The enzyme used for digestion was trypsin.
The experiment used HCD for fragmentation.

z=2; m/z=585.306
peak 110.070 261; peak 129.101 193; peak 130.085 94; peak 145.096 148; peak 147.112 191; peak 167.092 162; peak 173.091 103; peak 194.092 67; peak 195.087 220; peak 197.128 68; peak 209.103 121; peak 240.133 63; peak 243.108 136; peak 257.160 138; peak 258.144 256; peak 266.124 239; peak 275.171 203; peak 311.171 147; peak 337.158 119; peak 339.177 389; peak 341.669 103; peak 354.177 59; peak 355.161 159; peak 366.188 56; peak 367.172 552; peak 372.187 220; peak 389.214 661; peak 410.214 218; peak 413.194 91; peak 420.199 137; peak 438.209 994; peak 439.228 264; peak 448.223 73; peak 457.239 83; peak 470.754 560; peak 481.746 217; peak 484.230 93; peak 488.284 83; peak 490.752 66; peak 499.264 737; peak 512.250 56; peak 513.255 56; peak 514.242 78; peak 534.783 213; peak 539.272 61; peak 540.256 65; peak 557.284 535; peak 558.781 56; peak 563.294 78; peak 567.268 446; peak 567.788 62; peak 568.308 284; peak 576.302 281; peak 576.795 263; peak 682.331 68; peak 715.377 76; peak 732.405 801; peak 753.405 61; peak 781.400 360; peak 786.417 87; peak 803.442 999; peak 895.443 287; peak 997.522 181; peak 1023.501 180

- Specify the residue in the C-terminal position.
  K, lysine.

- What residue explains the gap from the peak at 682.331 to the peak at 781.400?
  Delta = 99.069; match: valine (V) (residue mass 99.068).

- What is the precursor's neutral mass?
  A neutral mass of 1168.597 Da follows from (m/z − 1.00728) × 2.

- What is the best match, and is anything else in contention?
  #1 TAGHAFPVNQK - almost certain

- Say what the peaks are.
  803.442 is y7; 438.209 is b5; 732.405 is y6; 499.264 is y9++; 389.214 is y3; 470.754 is y8++; 367.172 is b4; 567.268 is b6-H2O; 339.177 is a4; 781.400 is b8; 895.443 is b9; 568.308 is y5-NH3; 576.302 is prec-H2O++; 439.228 is int PVNQ; 576.795 is prec-NH3++; 110.070 is H immonium; 258.144 is y2-NH3; 266.124 is int AGH; 195.087 is int GH; 372.187 is y3-NH3; 410.214 is a5; 534.783 is y10++; 275.171 is y2; 129.101 is y1-H2O; 147.112 is y1; 997.522 is y9; 1023.501 is b10; 167.092 is int GH-CO; 145.096 is a2; 311.171 is int PVN; 257.160 is y2-H2O; 420.199 is b5-H2O; 243.108 is int NQ; 209.103 is int HA; 173.091 is b2; 341.669 is b7++; 130.085 is y1-NH3; 413.194 is int GHAF; 786.417 is y7-NH3; 488.284 is y4; 715.377 is y6-NH3; 448.223 is b9++; 197.128 is int PV; 682.331 is b7; 490.752 is y9-NH3++; 753.405 is a8; 512.250 is b10++

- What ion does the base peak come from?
  Peak m/z 803.442 -> y7: the last 7 residues (AFPVNQK), charge 1+.

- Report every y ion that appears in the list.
  y1, y2, y3, y4, y6, y7, y8, y9 and y10.

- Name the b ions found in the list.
  b2, b4, b5, b7, b8, b9 and b10.

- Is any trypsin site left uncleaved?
  There are none.